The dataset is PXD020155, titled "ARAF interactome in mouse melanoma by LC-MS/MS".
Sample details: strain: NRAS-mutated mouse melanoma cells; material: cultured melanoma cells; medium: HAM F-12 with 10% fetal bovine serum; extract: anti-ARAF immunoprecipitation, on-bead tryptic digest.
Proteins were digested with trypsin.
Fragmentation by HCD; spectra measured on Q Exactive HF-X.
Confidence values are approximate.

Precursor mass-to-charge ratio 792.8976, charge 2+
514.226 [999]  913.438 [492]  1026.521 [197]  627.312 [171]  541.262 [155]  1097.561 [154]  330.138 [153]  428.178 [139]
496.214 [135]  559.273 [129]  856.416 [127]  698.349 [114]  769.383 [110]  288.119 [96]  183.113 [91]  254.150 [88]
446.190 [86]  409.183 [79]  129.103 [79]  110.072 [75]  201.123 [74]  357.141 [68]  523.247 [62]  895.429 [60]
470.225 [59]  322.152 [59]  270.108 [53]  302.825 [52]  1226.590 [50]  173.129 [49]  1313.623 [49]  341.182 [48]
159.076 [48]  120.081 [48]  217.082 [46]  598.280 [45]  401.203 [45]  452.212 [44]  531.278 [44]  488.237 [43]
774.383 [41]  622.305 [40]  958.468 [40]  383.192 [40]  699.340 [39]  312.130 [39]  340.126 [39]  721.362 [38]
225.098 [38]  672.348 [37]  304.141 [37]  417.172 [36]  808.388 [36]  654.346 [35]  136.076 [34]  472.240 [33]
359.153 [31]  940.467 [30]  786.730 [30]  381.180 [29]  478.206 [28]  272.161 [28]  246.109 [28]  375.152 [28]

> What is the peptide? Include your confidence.
LSASEALGSAALPSHSS (prob. 0.99)

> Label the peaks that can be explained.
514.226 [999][y5+]  913.438 [492][y10+]  1026.521 [197][y11+]  627.312 [171][y6+]  541.262 [155][b6-H2O+]  1097.561 [154][y12+]  330.138 [153][y3+]  428.178 [139][?]
496.214 [135][y5-H2O+]  559.273 [129][b6+]  856.416 [127][y9+]  698.349 [114][y7+]  769.383 [110][y8+]  288.119 [96][int. ASE]  183.113 [91][b2-H2O+]  254.150 [88][b3-H2O+]
446.190 [86][?]  409.183 [79][int. PSHS]  129.103 [79][?]  110.072 [75][imm. H]  201.123 [74][b2+]  357.141 [68][?]  523.247 [62][?]  895.429 [60][y10-H2O+]
470.225 [59][b5-H2O+]  322.152 [59][int. PSH]  270.108 [53][int. ASE-H2O]  302.825 [52][?]  1226.590 [50][y13+]  173.129 [49][a2+]  1313.623 [49][y14+]  341.182 [48][b4-H2O+]
159.076 [48][int. SA]  120.081 [48][?]  217.082 [46][int. SE]  598.280 [45][?]  401.203 [45][int. SEAL]  452.212 [44][?]  531.278 [44][a6+]  488.237 [43][b5+]
774.383 [41][?]  622.305 [40][?]  958.468 [40][?]  383.192 [40][?]  699.340 [39][?]  312.130 [39][y3-H2O+]  340.126 [39][?]  721.362 [38][?]
225.098 [38][int. SH]  672.348 [37][b7+]  304.141 [37][int. PSH-H2O]  417.172 [36][y4+]  808.388 [36][?]  654.346 [35][b7-H2O+]  136.076 [34][?]  472.240 [33][?]
359.153 [31][int. ASEA]  940.467 [30][b11-H2O+]  786.730 [30][?]  381.180 [29][?]  478.206 [28][?]  272.161 [28][b3+]  246.109 [28][int. SAS]  375.152 [28][int. SASE]

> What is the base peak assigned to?
Ion y5+ is the peak at m/z 514.226: the last 5 residues (PSHSS), charge 1+.

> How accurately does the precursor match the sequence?
With a calculated m/z of 792.8968, the error comes to +1.0 ppm.

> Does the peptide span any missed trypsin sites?
No.